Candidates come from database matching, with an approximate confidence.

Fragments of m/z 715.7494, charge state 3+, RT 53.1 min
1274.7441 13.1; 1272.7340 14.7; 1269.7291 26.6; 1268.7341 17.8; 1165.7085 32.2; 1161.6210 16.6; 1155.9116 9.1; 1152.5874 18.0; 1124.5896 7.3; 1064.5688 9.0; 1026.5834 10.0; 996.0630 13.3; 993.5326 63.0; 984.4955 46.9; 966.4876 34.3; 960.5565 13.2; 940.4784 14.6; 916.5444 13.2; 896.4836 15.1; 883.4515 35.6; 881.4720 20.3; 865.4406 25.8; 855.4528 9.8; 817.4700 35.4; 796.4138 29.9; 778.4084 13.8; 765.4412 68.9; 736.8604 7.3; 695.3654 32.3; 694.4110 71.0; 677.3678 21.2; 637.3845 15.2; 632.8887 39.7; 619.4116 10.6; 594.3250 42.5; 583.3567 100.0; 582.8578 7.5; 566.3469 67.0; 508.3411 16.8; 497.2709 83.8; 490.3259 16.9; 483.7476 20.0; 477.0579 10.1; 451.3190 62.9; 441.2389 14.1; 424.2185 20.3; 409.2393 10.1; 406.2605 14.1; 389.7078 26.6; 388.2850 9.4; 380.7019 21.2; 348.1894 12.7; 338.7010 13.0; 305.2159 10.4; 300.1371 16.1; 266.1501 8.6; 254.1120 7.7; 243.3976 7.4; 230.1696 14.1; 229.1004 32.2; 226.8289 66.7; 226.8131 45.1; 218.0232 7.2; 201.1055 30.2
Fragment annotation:
mz,ion
305.2159,cleaved tag
409.2393,y5-64^2
441.2389,y5^2
451.3190,y1
490.3259,b3^2
508.3411,y2
583.3567,b5^2
632.8887,b6^2
637.3845,y3
817.4700,y5-64
881.4720,y5
916.5444,y6-64
1165.7085,b5
Rank 1: (tmtpro)-K(tmtpro)IEADVPM(ox)EGK(tmtpro) - very strong
PTMs: a TMTpro tag on the N-terminus, a TMTpro tag on K1, oxidation on M8 and a TMTpro tag on K11
Elemental formula: C76[13C]21H164N16[15N]6O28S
Theoretical neutral mass: 2144.2333 Da
Mass error: -3.2 ppm
Intensity explained: 24%
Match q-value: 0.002
From protein: Lipoprotein (Bd1804, Q6MM41)
Protein positions: 234-244
Organism: Bdellovibrio bacteriovorus

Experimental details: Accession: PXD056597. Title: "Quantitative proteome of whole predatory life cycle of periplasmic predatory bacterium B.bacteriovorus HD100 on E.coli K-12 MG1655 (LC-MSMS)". organism=Bdellovibrio bacteriovorus HD100. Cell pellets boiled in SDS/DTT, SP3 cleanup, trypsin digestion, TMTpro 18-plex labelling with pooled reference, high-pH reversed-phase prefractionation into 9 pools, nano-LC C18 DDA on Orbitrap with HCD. Conditions of this sample: strain: HD100 and K-12 MG1655; material: cell pellet; genotype: wild type; medium: Ca/HEPES buffer. enzyme=trypsin. The mass spectrometer used for acquisition was Orbitrap Fusion Lumos.